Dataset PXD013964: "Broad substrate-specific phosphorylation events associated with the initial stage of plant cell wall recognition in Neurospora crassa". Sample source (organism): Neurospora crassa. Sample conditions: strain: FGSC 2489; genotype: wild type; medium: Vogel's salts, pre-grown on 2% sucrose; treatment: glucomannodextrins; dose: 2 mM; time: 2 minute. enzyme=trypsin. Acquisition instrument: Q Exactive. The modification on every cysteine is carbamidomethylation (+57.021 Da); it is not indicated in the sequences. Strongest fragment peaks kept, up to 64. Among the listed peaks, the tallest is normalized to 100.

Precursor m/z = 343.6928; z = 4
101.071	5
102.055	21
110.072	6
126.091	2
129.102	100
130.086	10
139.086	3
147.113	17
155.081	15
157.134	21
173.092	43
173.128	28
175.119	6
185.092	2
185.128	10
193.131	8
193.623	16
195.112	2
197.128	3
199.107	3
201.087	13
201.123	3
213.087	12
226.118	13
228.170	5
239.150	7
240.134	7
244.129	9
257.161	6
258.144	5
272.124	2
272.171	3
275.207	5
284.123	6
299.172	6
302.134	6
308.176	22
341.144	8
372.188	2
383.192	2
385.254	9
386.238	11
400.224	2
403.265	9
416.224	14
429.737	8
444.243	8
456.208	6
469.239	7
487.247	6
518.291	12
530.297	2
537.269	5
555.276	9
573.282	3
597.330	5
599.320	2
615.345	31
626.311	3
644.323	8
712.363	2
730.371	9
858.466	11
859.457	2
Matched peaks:
y1-18	129.102
y5	615.345
y5^2	308.176
a2	157.134
immonium E	102.055
y1	147.113
y3-17^2	193.623
y4	518.291
y7	858.466
y3-17	386.238
b2	185.128
y1-17	130.086
y6	730.371
y3	403.265
y3-18	385.254
y6^3	244.129
y7^2	429.737
int. TVKD	444.243
int. PDQ	341.144
int. PDQK	469.239
int. AET-18	284.123
int. KDPD	456.208
y5-18^2	299.172
int. AET	302.134
y2	275.207
immonium Q	101.071
y5-18	597.330
int. DQK	372.188
y6-18	712.363
Candidate sequences:
1) LAETVKDPDQKK (prob. 99%)
Calculated mass: 1370.7405 Da
Precursor mass error: +1.1 ppm
Matched intensity: 61%
Protein: UTP--glucose-1-phosphate uridylyltransferase (NCU02797, Q7SEL5)
Location: 55-66
Protein's organism: Neurospora crassa
Precursor neutral mass: 1370.742 Da
Residues the ladder does not order: L1-A2, E3-V5